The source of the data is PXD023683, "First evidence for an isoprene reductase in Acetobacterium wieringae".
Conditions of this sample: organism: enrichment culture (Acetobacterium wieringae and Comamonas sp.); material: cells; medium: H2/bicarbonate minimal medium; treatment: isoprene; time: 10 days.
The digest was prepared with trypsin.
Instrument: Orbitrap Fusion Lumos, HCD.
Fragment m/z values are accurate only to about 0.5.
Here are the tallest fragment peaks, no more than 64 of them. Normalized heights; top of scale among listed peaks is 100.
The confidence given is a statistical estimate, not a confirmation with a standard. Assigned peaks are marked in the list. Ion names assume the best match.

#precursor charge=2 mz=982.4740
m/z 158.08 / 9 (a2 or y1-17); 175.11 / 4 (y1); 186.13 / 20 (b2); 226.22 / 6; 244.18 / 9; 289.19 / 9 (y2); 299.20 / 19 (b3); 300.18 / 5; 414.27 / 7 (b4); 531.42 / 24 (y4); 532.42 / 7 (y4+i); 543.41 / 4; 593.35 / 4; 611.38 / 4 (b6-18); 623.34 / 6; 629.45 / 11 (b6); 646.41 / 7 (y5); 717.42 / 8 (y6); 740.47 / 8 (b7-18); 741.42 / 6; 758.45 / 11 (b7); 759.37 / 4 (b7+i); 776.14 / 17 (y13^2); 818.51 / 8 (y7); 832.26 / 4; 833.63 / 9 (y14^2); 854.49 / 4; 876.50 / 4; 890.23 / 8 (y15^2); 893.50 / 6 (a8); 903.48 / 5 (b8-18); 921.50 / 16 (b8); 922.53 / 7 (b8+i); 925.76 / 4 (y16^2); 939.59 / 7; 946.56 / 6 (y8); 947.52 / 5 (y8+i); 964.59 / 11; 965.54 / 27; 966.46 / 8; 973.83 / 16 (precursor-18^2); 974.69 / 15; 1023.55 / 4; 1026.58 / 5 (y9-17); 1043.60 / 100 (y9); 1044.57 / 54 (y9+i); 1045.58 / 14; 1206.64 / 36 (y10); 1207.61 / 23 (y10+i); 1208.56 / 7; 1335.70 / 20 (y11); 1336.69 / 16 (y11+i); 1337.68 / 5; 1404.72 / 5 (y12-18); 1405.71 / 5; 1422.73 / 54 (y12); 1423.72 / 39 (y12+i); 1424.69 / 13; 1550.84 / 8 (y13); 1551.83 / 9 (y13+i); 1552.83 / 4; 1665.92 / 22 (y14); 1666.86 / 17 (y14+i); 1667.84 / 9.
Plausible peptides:
* NAIDKSEYPQTADLENR (confident, 99%)
Mods: none; Chemical formula: C82H130N24O32; Theoretical neutral mass: 1962.9283 Da; Precursor mass error: +2.6 ppm; Share of listed intensity explained: 79%; Cleavages seen: 15 of 16; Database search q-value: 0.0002; Measured neutral mass: 1962.933 Da